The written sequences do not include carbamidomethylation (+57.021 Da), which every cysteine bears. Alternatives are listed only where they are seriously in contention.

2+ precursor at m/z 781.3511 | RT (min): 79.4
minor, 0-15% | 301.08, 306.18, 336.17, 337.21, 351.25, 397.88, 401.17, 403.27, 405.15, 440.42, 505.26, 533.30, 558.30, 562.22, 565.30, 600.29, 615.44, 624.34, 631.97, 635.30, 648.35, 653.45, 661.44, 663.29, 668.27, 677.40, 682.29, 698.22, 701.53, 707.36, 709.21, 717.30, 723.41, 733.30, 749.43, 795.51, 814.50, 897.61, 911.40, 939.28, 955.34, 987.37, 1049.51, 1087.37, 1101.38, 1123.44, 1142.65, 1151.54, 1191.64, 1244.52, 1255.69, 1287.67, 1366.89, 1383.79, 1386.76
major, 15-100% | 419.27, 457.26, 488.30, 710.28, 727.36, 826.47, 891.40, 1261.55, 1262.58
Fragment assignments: y6+ (562.22), y7+ +D (677.40), y9+ +DV (891.40), y13+ (1261.55), b3+ +NGE (301.08), b6+ +PSD (600.29), b12+ (1142.65), y4-NH3+ (403.27), y13-NH3+ (1244.52), a5+ (457.26), y13+ isotope (1262.58)
Best hit: NGEPSDADVDAAMAAK
How sure: 90%
PTMs: none; Molecular formula: C62H100N18O27S; Monoisotopic mass: 1560.6726 Da; Explained intensity: 30%; Bonds covered: 6 of 15; Order not fixed by the main ion series: N1-E3, P4-D6, D8-V9, M13-K16

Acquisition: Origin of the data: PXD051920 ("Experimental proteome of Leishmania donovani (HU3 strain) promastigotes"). Material from Leishmania donovani was analysed. The sample: strain: HU3; material: promastigote cells; time: mid-logarithmic growth phase; medium: RPMI with 10% fetal bovine serum and hemin. Proteolysis was carried out with trypsin. Spectra from LTQ Orbitrap Velos. Low-resolution MS/MS; allow 0.5 m/z on fragment masses.